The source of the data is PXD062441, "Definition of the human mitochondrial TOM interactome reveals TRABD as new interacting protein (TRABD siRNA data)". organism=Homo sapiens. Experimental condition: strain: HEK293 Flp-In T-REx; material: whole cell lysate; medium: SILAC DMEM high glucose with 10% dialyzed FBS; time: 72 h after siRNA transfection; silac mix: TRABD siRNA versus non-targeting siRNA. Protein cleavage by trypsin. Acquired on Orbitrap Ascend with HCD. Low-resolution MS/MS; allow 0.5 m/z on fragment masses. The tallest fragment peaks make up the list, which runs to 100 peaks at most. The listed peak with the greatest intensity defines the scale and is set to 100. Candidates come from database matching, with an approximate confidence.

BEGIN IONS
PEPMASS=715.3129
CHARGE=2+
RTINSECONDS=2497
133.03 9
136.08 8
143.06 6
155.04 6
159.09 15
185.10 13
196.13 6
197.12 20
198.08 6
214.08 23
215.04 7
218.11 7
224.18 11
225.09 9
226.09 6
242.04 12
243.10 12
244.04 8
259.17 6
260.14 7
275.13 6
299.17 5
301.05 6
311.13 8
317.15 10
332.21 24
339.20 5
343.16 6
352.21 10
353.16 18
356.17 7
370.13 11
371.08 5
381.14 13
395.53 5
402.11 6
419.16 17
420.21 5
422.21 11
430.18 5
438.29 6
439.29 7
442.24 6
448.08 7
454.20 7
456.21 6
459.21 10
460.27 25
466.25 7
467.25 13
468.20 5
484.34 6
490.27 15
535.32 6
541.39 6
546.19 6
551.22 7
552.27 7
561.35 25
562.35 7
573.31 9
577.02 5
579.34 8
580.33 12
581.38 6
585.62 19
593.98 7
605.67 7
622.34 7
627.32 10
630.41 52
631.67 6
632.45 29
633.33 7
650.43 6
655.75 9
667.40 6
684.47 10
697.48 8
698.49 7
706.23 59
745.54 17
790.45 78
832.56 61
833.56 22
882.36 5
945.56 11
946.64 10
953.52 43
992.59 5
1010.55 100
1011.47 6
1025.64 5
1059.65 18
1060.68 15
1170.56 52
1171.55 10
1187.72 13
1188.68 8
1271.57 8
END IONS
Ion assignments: 136.08 -> Imm-Y, 159.09 -> b2, 185.10 -> y1, 243.10 -> b3-NH3, 260.14 -> b3, 332.21 -> y2, 402.11 -> b4-H2O, 420.21 -> b4, 442.24 -> y3-H2O, 459.21 -> b5-H2O, 460.27 -> y3, 573.31 -> y4, 622.34 -> b6-H2O, 630.41 -> y5, 706.23 -> prec-H2O++, 790.45 -> y6, 953.52 -> y7, 1010.55 -> y8, 1011.47 -> y8 13C, 1170.56 -> y9, 1171.55 -> y9 13C, 1271.57 -> y10
Top hit: TGTC(cam)GYC(cam)GLQFR(+10) (confidence 0.99)
Modified residues: carbamidomethylation on C4, carbamidomethylation on C7 and a heavy SILAC label on R12 | Chemical formula: C53[13C]6H90N14[15N]4O19S2 | Explained intensity: 42% | Bond coverage: 10 of 11 | Source protein: NADH dehydrogenase [ubiquinone] iron-sulfur protein 6, mitochondrial (NDUFS6, O75380) | Protein positions: 109-120 | Measured neutral mass: 1428.611 Da | Stretches of unproven order: T1-G2